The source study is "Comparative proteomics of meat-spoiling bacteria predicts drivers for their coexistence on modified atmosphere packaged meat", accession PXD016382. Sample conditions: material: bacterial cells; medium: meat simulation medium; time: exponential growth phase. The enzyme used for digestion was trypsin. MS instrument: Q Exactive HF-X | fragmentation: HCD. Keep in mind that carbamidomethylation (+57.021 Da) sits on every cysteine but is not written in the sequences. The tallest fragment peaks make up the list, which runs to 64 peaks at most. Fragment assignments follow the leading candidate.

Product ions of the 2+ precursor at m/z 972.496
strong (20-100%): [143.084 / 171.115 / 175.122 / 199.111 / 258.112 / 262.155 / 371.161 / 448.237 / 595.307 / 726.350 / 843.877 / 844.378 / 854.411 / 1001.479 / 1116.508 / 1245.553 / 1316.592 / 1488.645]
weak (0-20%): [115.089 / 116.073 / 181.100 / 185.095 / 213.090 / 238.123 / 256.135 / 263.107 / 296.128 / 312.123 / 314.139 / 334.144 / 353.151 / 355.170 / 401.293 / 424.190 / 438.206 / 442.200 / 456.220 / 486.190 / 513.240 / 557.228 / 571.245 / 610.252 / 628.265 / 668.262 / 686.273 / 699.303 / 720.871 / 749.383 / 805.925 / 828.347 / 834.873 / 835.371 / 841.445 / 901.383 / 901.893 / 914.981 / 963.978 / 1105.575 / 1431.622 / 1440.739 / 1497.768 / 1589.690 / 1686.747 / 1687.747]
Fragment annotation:
y1 +R 175.122
y3 +LL 401.293
y9 1105.575
y12 +PTH 1440.739
y12(2+) 720.871
y13 +G 1497.768
y13(2+) 749.383
y14(2+) +L 805.925
y15(2+) +A 841.445
y16(2+) +F 914.981
b2 +DF 263.107
b3 +A 334.144
precursor-17(2+) 963.978
Proposed peptide: DFALGPTHEEMVTDLLR - good, 90%
Mods: none
Explained intensity: 11%
Bonds covered: 8 of 16
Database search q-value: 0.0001
Species: Brochothrix thermosphacta
Measured neutral mass: 1942.977 Da
Order taken from the database: P6-H8, E9-D14
Apparently also in the isolation window: AADPTGDAEDFQMFWSR (2+), giving b2 143.084, b3 258.112, y2 262.155, y3 448.237, b5 456.220, b6 513.240, y4 595.307, b7 628.265, b8 699.303, y5 726.350, b9 828.347, y6 854.411, y7 1001.479, y8 1116.508, y9 1245.553, y10 1316.592, y11 1431.622, y12 1488.645, y13 1589.690, y14 1686.747